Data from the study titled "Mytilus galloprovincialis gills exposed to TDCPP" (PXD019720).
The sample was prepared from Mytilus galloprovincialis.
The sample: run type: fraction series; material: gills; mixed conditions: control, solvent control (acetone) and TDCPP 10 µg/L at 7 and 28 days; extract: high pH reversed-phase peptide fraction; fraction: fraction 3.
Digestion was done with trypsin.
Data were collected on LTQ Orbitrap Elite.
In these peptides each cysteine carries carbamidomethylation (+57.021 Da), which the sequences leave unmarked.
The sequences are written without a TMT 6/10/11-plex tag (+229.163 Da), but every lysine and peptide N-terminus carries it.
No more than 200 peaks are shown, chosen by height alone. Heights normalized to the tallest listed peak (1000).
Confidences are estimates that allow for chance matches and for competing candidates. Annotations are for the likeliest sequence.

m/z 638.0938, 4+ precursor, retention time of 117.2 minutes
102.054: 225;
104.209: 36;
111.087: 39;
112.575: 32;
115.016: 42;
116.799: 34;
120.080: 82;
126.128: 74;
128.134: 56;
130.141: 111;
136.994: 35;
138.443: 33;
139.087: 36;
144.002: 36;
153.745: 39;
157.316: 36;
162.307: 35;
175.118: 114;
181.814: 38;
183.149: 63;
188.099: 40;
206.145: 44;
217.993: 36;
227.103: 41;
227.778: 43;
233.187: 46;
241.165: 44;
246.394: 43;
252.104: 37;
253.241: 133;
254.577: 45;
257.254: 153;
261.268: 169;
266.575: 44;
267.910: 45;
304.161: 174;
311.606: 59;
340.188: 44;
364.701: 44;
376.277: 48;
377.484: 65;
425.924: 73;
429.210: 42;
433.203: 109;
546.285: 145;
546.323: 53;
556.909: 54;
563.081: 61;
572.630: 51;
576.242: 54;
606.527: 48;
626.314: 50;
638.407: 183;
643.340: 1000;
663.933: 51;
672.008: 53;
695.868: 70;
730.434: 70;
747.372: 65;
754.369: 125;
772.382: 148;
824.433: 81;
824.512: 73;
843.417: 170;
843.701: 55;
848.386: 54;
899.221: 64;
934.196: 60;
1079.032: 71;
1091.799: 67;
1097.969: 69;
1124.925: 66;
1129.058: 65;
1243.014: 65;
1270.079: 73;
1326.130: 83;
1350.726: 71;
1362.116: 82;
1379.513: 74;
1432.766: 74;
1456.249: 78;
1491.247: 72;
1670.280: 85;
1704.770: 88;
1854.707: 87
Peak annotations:
175.12 y1 +R
304.16 y2 +E
433.20 y3 +E
546.29 y4 +L
643.34 y5 +P
772.38 y6 +E
843.42 y7 +A
824.51 b5
626.31 y5-NH3
754.37 y6-H2O
340.19 int. EPL
102.05 imm(E)
126.13 tag reporter
128.13 tag reporter
130.14 tag reporter
Ranking:
#1 LRLPDRPGSLENEAEPLEER (confidence 90%)
Elemental formula: C106[13C]4H182N31[15N]O37; Monoisotopic mass: 2548.3448 Da; Explained intensity: 38%